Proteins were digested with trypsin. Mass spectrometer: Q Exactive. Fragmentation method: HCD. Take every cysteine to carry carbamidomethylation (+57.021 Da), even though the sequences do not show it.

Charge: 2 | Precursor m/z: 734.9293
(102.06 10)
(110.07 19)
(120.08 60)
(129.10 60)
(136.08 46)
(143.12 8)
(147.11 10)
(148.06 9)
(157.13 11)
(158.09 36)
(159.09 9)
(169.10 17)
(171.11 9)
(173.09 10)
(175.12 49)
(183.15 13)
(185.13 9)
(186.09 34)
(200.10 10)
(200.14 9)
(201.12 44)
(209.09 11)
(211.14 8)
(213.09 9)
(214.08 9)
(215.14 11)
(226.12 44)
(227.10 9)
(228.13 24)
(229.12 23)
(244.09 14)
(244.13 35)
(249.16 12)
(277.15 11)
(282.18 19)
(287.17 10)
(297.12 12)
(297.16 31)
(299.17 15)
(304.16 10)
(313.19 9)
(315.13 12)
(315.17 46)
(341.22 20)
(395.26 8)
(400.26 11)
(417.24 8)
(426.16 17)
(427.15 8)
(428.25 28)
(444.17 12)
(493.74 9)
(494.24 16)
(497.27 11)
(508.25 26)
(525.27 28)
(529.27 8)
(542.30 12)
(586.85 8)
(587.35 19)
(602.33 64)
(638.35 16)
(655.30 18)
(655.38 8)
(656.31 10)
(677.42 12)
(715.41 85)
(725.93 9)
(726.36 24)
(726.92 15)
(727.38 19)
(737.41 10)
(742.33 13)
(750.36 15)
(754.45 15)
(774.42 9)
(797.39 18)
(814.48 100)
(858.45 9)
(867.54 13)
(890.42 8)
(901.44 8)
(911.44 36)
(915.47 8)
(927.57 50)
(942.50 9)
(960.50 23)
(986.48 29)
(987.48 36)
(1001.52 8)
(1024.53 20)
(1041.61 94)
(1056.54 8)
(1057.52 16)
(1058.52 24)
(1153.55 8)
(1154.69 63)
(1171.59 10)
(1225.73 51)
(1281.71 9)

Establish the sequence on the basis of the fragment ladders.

A neutral mass of 1467.844 Da follows from the precursor at m/z 734.9293 with charge 2+.

y series, reading in from the C-terminus, initial value water plus a proton (19.018):
y1 175.12: +156.10 = R
y2 304.16: +129.04 = E
y3 417.24: +113.08 = L/I
y5 602.33: +185.09 = perhaps A + N, or G + Q (order unknown)
y6 715.41: +113.08 = L/I
y7 814.48: +99.07 = V
y8 927.57: +113.09 = L/I
y9 1041.61: +114.04 = N
y10 1154.69: +113.08 = L/I
y11 1225.73: +71.04 = A
Interval from the last y ion to the full peptide (MH+): 243.12 = perhaps D + K, or R + S (order unknown)

b series, N-terminal end first, starting from the mass of a proton (1.007):
b2 244.13: +243.12 = perhaps D + K, or R + S (order unknown)
b3 315.17: +71.04 = A
b4 428.25: +113.08 = L/I
b5 542.30: +114.05 = N
b6 655.38: +113.08 = L/I
b7 754.45: +99.07 = V
b8 867.54: +113.09 = L/I

From these steps alone: [243.12]ALNLVL[185.09]LER. Leu and Ile weigh the same, so both are written L.

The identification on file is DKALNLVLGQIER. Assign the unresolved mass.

243.12 Da is DK, whose residues add up to 243.122.
185.09 Da is GQ, whose residues add up to 185.080.
Total: 1467.841 Da calculated, 1467.844 Da from the precursor.

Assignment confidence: 0.99
Interpreted peaks: 102.06 [imm E], 143.12 [int LG-CO], 157.13 [int AL-CO], 158.09 [y1-NH3], 171.11 [int LG], 175.12 [y1], 185.13 [int AL], 186.09 [int GQ], 200.14 [int KA], 226.12 [b2-H2O], 227.10 [b2-NH3], 228.13 [int LN], 244.13 [b2], 287.17 [a3], 297.16 [b3-H2O], 299.17 [int ALN], 304.16 [y2], 315.17 [b3], 341.22 [int LNL], 400.26 [a4], 417.24 [y3], 428.25 [b4], 525.27 [b5-NH3], 542.30 [b5], 602.33 [y5], 638.35 [b6-NH3], 655.38 [b6], 677.42 [y12++], 715.41 [y6], 725.93 [p-H2O++], 737.41 [b7-NH3], 754.45 [b7], 814.48 [y7], 867.54 [b8], 927.57 [y8], 1041.61 [y9], 1154.69 [y10], 1225.73 [y11]